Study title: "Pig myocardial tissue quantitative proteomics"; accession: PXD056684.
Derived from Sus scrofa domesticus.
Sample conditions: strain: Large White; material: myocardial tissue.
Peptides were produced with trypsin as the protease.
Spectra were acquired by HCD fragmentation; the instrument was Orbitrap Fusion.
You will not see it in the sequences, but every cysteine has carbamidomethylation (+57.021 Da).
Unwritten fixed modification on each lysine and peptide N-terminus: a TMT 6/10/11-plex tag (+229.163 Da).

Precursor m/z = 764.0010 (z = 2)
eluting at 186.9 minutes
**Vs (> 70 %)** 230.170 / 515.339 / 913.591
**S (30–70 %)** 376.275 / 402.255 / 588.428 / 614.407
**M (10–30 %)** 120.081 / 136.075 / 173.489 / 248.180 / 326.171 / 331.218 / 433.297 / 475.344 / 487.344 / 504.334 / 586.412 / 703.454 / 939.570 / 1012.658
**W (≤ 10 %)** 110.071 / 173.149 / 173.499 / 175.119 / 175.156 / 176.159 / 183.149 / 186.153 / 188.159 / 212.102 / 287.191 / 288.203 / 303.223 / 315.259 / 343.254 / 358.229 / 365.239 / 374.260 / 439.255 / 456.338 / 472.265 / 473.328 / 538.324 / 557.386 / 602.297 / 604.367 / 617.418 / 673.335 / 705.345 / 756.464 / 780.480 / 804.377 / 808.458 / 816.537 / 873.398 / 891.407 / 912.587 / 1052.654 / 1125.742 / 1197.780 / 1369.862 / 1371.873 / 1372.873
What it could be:
1) TALVPLDLVK (prob. 0.99)
PTMs: only the fixed ones
Elemental formula: C66[13C]8H129N13[15N]2O18
Monoisotopic mass: 1525.9849 Da
Error: +1.7 ppm
Explained intensity: 69%
Bond coverage: 9 of 9
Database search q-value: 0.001
Residues whose order the peaks leave open: none
Ions assigned: intact tag (230.170); a1+ (303.223); PLD internal (326.171); b1+ (331.218); a2+ (374.260); y1+ (376.275); b2+ (402.255); PLDL internal (439.255); y2+ (475.344); a3+ (487.344); b3+ (515.339); PLDLV internal (538.324); a4+ (586.412); y3+ (588.428); b4+ (614.407); y4+ (703.454); y5+ (816.537); y6+ (913.591); b7+ (939.570); y7+ (1012.658); b8+ (1052.654); y8+ (1125.742)